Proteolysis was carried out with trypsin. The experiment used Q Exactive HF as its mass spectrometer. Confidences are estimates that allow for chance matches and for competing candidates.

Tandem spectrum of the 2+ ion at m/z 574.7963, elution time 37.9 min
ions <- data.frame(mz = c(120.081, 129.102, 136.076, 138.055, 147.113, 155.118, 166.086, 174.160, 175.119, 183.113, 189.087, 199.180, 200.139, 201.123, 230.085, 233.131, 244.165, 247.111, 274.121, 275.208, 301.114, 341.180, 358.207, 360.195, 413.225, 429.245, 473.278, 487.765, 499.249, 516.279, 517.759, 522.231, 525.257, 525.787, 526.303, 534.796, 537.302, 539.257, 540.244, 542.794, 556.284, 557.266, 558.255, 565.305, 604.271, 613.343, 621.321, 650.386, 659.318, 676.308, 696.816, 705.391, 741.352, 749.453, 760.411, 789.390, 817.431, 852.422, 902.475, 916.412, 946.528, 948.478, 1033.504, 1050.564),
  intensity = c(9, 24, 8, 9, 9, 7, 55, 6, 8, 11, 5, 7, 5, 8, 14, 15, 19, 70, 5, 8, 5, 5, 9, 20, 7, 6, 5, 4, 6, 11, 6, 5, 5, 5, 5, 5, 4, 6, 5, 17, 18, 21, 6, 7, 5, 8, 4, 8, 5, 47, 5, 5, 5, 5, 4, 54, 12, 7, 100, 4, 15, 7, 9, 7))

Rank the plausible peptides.
VM(+15.99)IIC(+57.02)SANPK (99%)

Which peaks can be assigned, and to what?
y1: 147.11
y2: 244.17
y3: 358.21
y4: 429.25
y5: 516.28
y6: 676.31
y7: 789.39
y8: 902.48
y9^2: 525.26
b2: 247.11
b3: 360.20
b4: 473.28
y1-H2O: 129.10
y3-NH3: 341.18
y5-NH3: 499.25
b2-CH4SO: 183.11
p-CH4SO^2: 542.79
int IC(+57.02): 274.12

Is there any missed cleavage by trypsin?
Zero missed sites.

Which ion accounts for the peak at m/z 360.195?
The peak at m/z 360.195 belongs to b3, i.e. the first 3 residues (VMI), charge 1+.

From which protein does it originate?
Large ribosomal subunit protein bL36 (rpmJ, Q88XW3, Lactiplantibacillus plantarum), residues 23 to 32.